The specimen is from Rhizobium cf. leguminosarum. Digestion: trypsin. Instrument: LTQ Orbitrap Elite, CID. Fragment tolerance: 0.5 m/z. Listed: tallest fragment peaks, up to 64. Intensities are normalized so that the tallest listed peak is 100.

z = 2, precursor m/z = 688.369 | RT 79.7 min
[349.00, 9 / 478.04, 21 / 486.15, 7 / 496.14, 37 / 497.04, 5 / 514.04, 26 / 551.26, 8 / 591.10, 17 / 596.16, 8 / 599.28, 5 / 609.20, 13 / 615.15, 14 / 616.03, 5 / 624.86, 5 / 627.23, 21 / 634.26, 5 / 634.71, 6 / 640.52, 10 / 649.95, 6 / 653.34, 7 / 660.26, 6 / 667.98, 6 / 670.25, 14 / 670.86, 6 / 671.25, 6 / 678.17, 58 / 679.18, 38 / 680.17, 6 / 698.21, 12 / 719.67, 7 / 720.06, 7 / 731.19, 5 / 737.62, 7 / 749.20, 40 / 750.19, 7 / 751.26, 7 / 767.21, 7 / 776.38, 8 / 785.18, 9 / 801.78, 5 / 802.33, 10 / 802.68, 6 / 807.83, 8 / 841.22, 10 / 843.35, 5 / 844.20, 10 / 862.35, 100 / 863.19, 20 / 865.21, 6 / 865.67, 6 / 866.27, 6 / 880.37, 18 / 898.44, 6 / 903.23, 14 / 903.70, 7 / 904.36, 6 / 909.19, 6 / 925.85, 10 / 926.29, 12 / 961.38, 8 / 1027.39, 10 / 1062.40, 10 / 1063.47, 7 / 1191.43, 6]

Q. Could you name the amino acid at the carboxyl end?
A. K, that is, lysine.

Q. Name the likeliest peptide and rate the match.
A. ALETVLASLEDSK
Assignment confidence: firm

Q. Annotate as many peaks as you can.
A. 349.00 [y3]; 478.04 [y4]; 486.15 [a5]; 496.14 [b5-H2O]; 497.04 [b5-H2O isotope]; 514.04 [b5]; 591.10 [y5]; 596.16 [y11^2]; 609.20 [b6-H2O]; 627.23 [b6]; 670.25 [a7]; 678.17 [y6]; 698.21 [b7]; 731.19 [y7-H2O]; 749.20 [y7]; 750.19 [y7 isotope]; 767.21 [b8-H2O]; 785.18 [b8]; 844.20 [y8-H2O]; 862.35 [y8]; 863.19 [y8 isotope]; 880.37 [b9-H2O]; 898.44 [b9]; 961.38 [y9]; 1027.39 [b10]; 1062.40 [y10]; 1063.47 [y10 isotope]; 1191.43 [y11]